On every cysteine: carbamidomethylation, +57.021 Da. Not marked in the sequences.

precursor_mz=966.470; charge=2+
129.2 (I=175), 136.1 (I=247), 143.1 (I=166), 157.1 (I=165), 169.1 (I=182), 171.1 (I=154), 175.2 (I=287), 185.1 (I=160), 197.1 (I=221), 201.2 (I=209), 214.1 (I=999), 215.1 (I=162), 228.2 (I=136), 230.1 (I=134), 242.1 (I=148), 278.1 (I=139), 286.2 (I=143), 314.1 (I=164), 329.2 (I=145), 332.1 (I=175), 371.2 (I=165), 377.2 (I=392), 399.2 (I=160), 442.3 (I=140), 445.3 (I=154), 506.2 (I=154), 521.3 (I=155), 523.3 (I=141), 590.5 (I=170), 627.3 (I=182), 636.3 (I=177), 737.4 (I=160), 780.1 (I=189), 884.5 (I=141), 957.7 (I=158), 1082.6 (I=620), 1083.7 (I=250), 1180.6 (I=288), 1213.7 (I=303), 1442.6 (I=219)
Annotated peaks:
* 136.1 = immonium Y
* 157.1 = y1-H2O
* 175.2 = y1
* 197.1 = b2-NH3
* 214.1 = b2
* 377.2 = b3
* 506.2 = y4-NH3
* 523.3 = y4
* 636.3 = y5
* 737.4 = y6
* 884.5 = y7
* 957.7 = precursor-H2O(2+)
* 1082.6 = y9
* 1083.7 = y9 iso1
* 1213.7 = y10
* 1442.6 = y13
Candidate: VNYLGGDMPTFTLNFSR
Estimated probability: 0.99
Calculated mass: 1930.9247 Da; Matched intensity: 54%; Cleavages seen: 10 of 16; Observed mass: 1930.925 Da; Order not fixed by the main ion series: V1-N2, G5-D7, P9-T10, N14-S16

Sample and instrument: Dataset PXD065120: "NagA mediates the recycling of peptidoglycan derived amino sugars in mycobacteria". Sample source (organism): Mycolicibacterium smegmatis. Whole-cell proteomics of Mycobacterium smegmatis wild type and a nagA deletion mutant grown in 7H9 medium to mid-exponential phase. The study asks how loss of the GlcNAc-6-P deacetylase NagA changes cell wall related protein abundance. Experimental condition: material: whole cells; medium: Middlebrook 7H9; time: mid-exponential phase (OD600 0.8); genotype: nagA deletion mutant. Digestion: trypsin. Instrument | Orbitrap Fusion. Fragment masses are of low resolution, good to about 0.5 m/z.